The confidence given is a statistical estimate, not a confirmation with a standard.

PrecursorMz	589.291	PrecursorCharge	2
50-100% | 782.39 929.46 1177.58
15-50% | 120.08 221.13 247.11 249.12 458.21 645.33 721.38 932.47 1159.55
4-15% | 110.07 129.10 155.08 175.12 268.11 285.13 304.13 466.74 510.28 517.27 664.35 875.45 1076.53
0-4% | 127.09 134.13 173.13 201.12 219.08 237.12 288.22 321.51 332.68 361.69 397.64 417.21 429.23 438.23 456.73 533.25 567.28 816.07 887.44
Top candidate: TFFHQENVR
Confidence: very strong, 99%
Not ruled out: nothing close
Chemical formula: C53H76N16O15 | Cleavages seen: 6 of 8 | Organism: Homo sapiens | Observed mass: 1176.567 Da | Order taken from the database: E6-V8
Assigned peaks:
110.07 imm H
120.08 imm F
175.12 y1
221.13 a2
249.12 b2
285.13 int FH
517.27 y4
533.25 b4
645.33 y5
782.39 y6
929.46 y7
1076.53 y8
1177.58 precursor

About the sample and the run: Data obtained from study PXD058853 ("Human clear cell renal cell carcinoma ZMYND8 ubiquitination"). The origin of the sample is Homo sapiens. Conditions of this sample: strain: HEK293T; material: cell lysate immunoprecipitate; genotype: overexpression of tagged ZMYND8, ubiquitin and SPOP. Proteins were proteolysed with trypsin. Instrument for these spectra: LTQ Orbitrap Elite. These are deconvoluted peaks, so an ion of higher charge, the precursor included, can appear at its 1+ m/z.